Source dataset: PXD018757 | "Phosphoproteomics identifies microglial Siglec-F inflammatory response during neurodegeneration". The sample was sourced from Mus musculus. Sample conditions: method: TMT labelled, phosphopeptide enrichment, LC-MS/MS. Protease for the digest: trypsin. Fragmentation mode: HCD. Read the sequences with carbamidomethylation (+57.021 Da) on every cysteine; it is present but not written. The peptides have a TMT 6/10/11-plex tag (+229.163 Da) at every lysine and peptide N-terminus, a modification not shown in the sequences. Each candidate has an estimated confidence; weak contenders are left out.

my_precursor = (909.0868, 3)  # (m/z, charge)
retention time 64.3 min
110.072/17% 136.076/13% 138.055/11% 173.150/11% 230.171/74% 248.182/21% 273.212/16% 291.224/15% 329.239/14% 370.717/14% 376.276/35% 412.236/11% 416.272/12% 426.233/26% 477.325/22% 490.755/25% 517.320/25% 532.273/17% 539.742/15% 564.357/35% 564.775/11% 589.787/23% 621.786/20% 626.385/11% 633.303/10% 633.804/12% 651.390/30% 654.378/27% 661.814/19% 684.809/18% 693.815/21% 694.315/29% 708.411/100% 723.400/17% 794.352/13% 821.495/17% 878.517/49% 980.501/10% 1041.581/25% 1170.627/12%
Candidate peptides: {"VSTHS[Phospho]QEM[Oxidation]DSGAEYGIGSSTK": "99%"}
Modified residues: phosphorylation on S5 and oxidation on M8 | Chemical formula: C104[13C]8H180N27[15N]2O45PS | Calculated mass: 2724.2356 Da | Explained intensity: 75% | Bond coverage: 14 of 20 | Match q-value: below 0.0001 | Residues the ladder does not order: S5-E7, M8-A12
Annotation: 110.07: imm H; 136.08: imm Y; 230.17: cleaved tag; 329.24: b1; 376.28: y1; 416.27: b2; 426.23: b6-H3PO4++; 477.33: y2; 490.76: b7-H3PO4++; 517.32: b3; 539.74: b7++; 564.36: y3; 621.79: b9-H3PO4++; 626.39: a4; 651.39: y4; 654.38: b4; 693.82: b11-H3PO4++; 694.32: b11-H3PO4++ isotope; 708.41: y5; 723.40: b5-H3PO4; 821.50: y6; 878.52: y7; 980.50: b7-H3PO4; 1041.58: y8; 1170.63: y9